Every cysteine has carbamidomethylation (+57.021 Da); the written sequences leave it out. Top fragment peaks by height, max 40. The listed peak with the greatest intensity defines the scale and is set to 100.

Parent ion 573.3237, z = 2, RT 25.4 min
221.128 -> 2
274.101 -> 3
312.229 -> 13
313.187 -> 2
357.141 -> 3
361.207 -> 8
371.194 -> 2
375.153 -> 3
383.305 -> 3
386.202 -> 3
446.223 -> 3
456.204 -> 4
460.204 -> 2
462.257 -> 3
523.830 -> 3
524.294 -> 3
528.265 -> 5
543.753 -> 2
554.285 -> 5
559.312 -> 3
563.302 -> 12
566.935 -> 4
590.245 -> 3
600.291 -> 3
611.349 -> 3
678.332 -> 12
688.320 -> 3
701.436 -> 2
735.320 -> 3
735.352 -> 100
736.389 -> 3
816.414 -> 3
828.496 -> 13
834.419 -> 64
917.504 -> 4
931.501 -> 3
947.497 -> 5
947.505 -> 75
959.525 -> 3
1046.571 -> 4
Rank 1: VVIVGDTTVDK, secure
PTMs: none; Calculated mass: 1144.6340 Da; Protein match: Peptidase, M16 family (CCNA_02721, A0A0H3CCX1); Protein positions: 741-751; Stretches of unproven order: V9-K11
Assignments: {"735.352": "y7+", "947.505": "y9+", "834.419": "y8+", "312.229": "b3+", "563.302": "y5+", "678.332": "y6+", "361.207": "y3+", "1046.571": "y10+", "375.153": "internal GDTT", "274.101": "internal GDT", "462.257": "y4+", "816.414": "y8-H2O+"}

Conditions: The sample was prepared from Caulobacter vibrioides NA1000. The digest was prepared with trypsin. Measurements were performed with timsTOF Pro as the instrument.